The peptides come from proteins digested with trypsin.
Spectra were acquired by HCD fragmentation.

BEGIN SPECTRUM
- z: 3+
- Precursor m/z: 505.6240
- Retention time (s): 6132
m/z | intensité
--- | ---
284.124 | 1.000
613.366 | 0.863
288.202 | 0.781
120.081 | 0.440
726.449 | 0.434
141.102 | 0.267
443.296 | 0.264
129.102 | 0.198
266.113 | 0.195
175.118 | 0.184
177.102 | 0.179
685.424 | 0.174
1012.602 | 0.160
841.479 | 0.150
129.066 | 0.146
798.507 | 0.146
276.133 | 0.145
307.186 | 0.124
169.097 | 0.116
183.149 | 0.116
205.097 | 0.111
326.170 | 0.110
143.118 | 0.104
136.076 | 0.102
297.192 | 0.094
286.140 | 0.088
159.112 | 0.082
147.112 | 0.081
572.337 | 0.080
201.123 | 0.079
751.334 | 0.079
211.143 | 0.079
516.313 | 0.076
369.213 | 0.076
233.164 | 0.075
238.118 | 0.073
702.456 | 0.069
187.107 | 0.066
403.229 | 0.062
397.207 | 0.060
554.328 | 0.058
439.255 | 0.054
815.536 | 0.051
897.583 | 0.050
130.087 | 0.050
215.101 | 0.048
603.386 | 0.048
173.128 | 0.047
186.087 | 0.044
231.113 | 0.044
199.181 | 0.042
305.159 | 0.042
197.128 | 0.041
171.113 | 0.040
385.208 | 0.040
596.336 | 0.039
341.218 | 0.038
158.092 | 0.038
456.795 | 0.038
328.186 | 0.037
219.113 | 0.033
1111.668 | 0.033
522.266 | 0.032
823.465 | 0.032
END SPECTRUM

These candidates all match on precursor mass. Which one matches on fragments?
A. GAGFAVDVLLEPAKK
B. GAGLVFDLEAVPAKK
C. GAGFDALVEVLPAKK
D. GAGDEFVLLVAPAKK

Chosen: A (GAGFAVDVLLEPAKK).

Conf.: 99%
Fragment matches: immonium F (120.081); b2+ (129.066); y1-H2O+ (129.102); y1-NH3+ (130.087); y1+ (147.112); a3+ (158.092); b3+ (186.087); AGF internal (276.133); AVD internal (286.140); PAK internal (297.192); DVL internal (328.186); AVDV internal (385.208); y4+ (443.296); y5-H2O+ (554.328); y5+ (572.337); y6+ (685.424); y7+ (798.507); y8+ (897.583); y9+ (1012.602); y10+ (1111.668)